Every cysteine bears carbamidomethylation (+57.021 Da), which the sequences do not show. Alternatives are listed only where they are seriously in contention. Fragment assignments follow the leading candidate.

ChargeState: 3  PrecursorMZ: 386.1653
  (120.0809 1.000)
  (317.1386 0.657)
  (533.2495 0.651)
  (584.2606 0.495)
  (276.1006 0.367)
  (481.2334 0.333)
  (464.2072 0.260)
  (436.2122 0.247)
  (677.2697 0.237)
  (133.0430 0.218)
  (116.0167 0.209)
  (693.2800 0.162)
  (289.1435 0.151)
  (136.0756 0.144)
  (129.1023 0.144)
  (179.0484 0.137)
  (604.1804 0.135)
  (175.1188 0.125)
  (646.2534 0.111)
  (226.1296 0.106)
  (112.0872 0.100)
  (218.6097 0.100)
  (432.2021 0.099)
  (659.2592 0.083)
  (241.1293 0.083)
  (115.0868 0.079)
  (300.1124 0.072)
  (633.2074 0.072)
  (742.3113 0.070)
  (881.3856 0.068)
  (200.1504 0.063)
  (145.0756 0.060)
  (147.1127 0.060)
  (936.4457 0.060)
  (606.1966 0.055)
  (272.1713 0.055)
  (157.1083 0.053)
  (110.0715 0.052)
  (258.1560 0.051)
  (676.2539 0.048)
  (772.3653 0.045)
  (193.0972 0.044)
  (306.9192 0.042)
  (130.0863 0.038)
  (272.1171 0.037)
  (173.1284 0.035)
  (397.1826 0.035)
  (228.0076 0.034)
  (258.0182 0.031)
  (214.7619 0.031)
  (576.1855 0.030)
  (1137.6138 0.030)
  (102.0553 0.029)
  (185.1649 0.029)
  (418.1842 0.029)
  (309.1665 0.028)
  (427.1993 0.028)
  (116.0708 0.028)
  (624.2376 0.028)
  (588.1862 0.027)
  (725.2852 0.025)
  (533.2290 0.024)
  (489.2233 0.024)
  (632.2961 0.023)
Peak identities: y_1 at 179.05; y_2 at 276.10; y_3 at 432.20; y_4 at 533.25; y_5 at 693.28; b_2 at 317.14; b_3 at 464.21; b_4 at 624.24; b_5 at 725.29; b_6 at 881.39; y_5-NH3 at 676.25; b_2-NH3 at 300.11; a_2 at 289.14; a_3 at 436.21; internal TR at 258.16; internal CTR at 418.18; imm(R-NH3) at 112.09; imm(F) at 120.08; imm(C(cam)) at 133.04
Rank 1: RCFCTRPC (99%)
Mods: only the fixed ones
Formula: C45H73N17O13S3
Calculated mass: 1155.4736 Da
Error: +0.4 ppm
Backbone bonds with an ion: 6 of 7
Observed mass: 1155.474 Da

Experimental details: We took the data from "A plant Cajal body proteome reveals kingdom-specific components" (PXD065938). The sample analysed here came from Nicotiana benthamiana. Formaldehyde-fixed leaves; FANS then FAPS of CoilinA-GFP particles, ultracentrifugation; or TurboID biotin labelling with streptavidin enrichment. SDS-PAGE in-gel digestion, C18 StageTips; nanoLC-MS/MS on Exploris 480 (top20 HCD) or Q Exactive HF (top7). The sample: material: leaf; extract: streptavidin-enriched biotinylated proteins; treatment: biotin labelling; method: Q Exactive HF, top7; pooled peak list. Protease: trypsin. Fragments with a clear isotope pattern were recalculated as singly charged ions.